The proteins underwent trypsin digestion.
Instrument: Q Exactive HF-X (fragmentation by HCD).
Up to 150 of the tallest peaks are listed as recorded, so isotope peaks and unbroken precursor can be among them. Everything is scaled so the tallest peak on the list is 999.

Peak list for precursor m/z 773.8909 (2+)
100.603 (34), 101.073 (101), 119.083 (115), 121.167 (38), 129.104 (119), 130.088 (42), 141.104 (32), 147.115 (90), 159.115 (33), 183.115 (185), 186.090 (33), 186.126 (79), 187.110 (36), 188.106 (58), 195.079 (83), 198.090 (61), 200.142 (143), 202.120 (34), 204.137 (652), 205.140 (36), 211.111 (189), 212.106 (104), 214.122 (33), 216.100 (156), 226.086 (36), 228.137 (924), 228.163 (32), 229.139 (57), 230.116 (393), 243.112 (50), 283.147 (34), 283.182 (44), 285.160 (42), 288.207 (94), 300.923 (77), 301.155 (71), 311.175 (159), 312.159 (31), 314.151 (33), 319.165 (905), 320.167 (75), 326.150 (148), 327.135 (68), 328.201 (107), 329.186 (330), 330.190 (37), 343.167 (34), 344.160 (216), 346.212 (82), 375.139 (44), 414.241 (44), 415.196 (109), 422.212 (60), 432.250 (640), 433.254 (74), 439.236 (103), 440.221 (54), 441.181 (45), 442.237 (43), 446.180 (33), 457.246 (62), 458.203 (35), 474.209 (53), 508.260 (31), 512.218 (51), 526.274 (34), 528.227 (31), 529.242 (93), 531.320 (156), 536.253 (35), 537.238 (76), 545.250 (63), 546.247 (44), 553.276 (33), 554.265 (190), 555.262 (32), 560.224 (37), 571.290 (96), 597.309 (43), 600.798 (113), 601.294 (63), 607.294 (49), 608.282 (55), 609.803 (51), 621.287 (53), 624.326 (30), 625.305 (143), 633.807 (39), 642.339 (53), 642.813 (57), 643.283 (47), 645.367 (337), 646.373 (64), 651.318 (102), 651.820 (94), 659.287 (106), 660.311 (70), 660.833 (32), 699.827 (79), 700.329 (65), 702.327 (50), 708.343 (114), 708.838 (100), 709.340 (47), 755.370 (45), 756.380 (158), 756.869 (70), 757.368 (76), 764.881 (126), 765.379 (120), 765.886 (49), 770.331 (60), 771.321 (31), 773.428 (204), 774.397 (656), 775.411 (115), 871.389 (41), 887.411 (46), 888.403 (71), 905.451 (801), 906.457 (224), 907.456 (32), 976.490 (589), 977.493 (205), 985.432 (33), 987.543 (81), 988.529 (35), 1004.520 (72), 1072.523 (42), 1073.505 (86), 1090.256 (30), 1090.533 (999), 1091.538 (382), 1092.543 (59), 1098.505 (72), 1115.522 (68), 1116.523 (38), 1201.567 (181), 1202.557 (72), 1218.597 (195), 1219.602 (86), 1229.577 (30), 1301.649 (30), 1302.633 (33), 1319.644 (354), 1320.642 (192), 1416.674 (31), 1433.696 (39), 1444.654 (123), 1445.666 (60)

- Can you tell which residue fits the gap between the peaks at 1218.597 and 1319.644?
  gap=101.047; residue=threonine (T); residue mass=101.048

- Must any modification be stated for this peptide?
  Yes. Present: deamidation on N12.

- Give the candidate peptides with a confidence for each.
  INTQNAMENVIN[Deamidated]GK
Match probability: 99%

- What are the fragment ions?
  y1 = 147.115, y2 = 204.137, y3 = 319.165, y4 = 432.250, y5 = 531.320, y6 = 645.367, y8 = 905.451, y9 = 976.490, y10 = 1090.533, y11 = 1218.597, y11^2+ = 609.803, y12 = 1319.644, y13 = 1433.696, b2 = 228.137, b3 = 329.186, b4 = 457.246, b5 = 571.290, b10 = 1115.522, y1-18 = 129.104, y1-17 = 130.088, y2-18 = 186.126, y2-17 = 187.110, y3-18 = 301.155, y4-18 = 414.241, y10-18 = 1072.523, y10-17 = 1073.505, y11-17 = 1201.567, y11-18^2+ = 600.798, y12-18^2+ = 651.318, y13-18^2+ = 708.343, b2-17 = 211.111, b3-18 = 311.175, b3-17 = 312.159, b4-18 = 439.236, b4-17 = 440.221, b5-18 = 553.276, b5-17 = 554.265, b6-17 = 625.305, b10-17 = 1098.505, a2 = 200.142, prec-18^2+ = 764.881, internal NA = 186.090, internal NT-28 = 188.106, internal NT-18 = 198.090, internal TQ-28 = 202.120, internal TQ-18 = 212.106, internal NV = 214.122, internal NT = 216.100, internal TQ = 230.116, internal QN = 243.112, internal QNA = 314.151, internal NTQ-18 = 326.150, internal ENV = 343.167, internal NTQ = 344.160, internal MEN = 375.139, internal TQNA = 415.196, internal NVIN[Deamidated] = 442.237, internal NTQN = 458.203, internal MENV = 474.209, imm(Q) = 101.073, y2 M+1 = 205.140, b2 M+1 = 229.139, y3 M+1 = 320.167, b3 M+1 = 330.190, y4 M+1 = 433.254, y11-18^2+ M+1 = 601.294, y6 M+1 = 646.373, y12-18^2+ M+1 = 651.820, prec-18^2+ M+1 = 765.379, prec-18^2+ M+2 = 765.886, y8 M+1 = 906.457, y8 M+2 = 907.456, y9 M+1 = 977.493, y10 M+1 = 1091.538, y10 M+2 = 1092.543, b10 M+1 = 1116.523, y11 M+1 = 1219.602, y12 M+1 = 1320.642